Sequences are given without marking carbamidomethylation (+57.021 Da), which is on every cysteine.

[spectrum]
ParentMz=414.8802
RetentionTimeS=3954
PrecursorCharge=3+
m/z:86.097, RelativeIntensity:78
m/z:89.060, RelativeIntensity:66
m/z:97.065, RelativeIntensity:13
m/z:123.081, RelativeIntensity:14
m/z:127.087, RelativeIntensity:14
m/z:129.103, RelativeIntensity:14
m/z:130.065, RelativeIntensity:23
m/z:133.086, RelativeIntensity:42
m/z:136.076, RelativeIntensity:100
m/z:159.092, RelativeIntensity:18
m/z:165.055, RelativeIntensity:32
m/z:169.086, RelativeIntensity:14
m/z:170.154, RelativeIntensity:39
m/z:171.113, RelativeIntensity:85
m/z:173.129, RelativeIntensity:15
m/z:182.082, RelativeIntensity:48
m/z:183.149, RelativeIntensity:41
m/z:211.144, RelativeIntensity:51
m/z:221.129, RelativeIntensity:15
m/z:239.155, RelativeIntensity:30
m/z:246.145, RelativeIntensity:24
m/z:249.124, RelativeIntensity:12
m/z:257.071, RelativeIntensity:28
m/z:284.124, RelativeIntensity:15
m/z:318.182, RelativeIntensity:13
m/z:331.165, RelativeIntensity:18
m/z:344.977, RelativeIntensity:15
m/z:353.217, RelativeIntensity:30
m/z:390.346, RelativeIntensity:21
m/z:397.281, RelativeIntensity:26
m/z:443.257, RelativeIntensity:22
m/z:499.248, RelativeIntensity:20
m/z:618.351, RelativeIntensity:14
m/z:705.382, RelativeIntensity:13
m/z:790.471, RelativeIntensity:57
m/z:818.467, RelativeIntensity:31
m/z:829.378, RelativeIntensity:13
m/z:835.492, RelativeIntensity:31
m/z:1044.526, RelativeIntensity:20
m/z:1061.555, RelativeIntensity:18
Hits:
#1 RKFWSLQDY	0.99
Calculated mass: 1241.6193 Da
Mass error: -0.4 ppm
Intensity explained: 33%
Backbone bonds with an ion: 4 of 8
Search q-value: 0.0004
Taxon: Homo sapiens
Measured neutral mass: 1241.619 Da
Order not shown by the fragments: R1-W4, Q7-D8
Labelled peaks:
y1 182.082
b4 618.351
b5 705.382
b6 818.467
b8 1061.555
b8-NH3 1044.526
a6 790.471
immonium L/I 86.097
immonium Y 136.076
immonium W 159.092

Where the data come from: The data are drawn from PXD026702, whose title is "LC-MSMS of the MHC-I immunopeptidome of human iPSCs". The sample comes from Homo sapiens. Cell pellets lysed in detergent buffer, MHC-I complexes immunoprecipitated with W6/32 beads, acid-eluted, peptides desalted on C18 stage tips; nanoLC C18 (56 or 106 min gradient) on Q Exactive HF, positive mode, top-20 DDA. No protease digestion was performed before the peptides were measured. What were the spectra measured on? Q Exactive HF.